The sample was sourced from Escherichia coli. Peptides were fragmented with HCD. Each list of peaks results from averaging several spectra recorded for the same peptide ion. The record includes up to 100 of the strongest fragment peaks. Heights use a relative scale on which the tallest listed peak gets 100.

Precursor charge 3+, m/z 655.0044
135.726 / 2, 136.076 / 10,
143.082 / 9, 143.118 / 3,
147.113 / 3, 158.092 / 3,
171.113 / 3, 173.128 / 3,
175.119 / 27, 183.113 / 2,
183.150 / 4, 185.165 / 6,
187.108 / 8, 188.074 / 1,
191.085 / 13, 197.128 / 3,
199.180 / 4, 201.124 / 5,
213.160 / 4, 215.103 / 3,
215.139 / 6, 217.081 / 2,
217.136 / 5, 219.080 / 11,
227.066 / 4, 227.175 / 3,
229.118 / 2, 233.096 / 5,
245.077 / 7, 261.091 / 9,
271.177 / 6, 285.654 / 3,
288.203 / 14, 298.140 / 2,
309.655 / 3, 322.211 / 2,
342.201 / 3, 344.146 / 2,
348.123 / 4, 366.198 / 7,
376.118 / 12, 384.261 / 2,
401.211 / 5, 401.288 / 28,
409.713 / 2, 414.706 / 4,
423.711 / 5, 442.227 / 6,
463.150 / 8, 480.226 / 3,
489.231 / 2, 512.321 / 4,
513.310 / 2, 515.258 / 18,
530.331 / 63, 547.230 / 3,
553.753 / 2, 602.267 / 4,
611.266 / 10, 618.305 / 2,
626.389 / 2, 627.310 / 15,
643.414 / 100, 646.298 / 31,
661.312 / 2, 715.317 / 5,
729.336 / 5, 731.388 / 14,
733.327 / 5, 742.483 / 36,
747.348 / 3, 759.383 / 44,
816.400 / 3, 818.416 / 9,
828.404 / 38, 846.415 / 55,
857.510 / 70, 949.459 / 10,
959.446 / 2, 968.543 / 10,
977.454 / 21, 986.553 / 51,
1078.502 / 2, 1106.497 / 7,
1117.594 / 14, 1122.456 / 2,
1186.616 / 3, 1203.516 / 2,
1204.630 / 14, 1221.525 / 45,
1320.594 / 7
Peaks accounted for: {"158.092": "y1-NH3", "173.128": "LS-CO internal", "175.119": "y1", "183.113": "LS-H2O internal", "185.165": "VL-CO internal", "187.108": "b2", "191.085": "SM-CO internal", "199.180": "IL-CO internal", "201.124": "LS internal", "213.160": "VL internal", "215.103": "DV internal", "217.081": "ED-CO internal", "219.080": "SM internal", "227.066": "ED-H2O internal", "227.175": "IL internal", "233.096": "ME-CO internal", "245.077": "ED internal", "261.091": "ME internal", "271.177": "y2-NH3", "288.203": "y2", "322.211": "y5 2+", "342.201": "VLE internal", "344.146": "EDV internal", "348.123": "SME internal", "376.118": "MED internal", "384.261": "y3-NH3", "401.288": "y3", "414.706": "b8-H2O 2+", "423.711": "b8 2+", "463.150": "SMED internal", "480.226": "b9-H2O 2+", "489.231": "b9 2+", "512.321": "y4-H2O", "515.258": "b5", "530.331": "y4", "553.753": "b10 2+", "602.267": "b11-H2O 2+", "611.266": "b11 2+", "618.305": "a6", "626.389": "y5-NH3", "643.414": "y5", "646.298": "b6", "731.388": "a7", "742.483": "y6", "759.383": "b7", "818.416": "a8", "828.404": "b8-H2O", "846.415": "b8", "857.510": "y7", "949.459": "a9", "959.446": "b9-H2O", "968.543": "y8-H2O", "977.454": "b9", "986.553": "y8", "1078.502": "a10", "1106.497": "b10", "1117.594": "y9", "1186.616": "y10-H2O", "1203.516": "b11-H2O", "1204.630": "y10", "1221.525": "b11", "1320.594": "b12"}
Best candidate: VSRGDMLSMEDVLEILR
Est. probability: 0.99
Other possibilities: none
Modifications: none; Elemental formula: C82H143N23O28S2; Calculated monoisotopic mass: 1961.9914 Da; Matched intensity: 88%; Protein: Septum site-determining protein MinD (minD, P0AEZ3); Protein's organism: Escherichia coli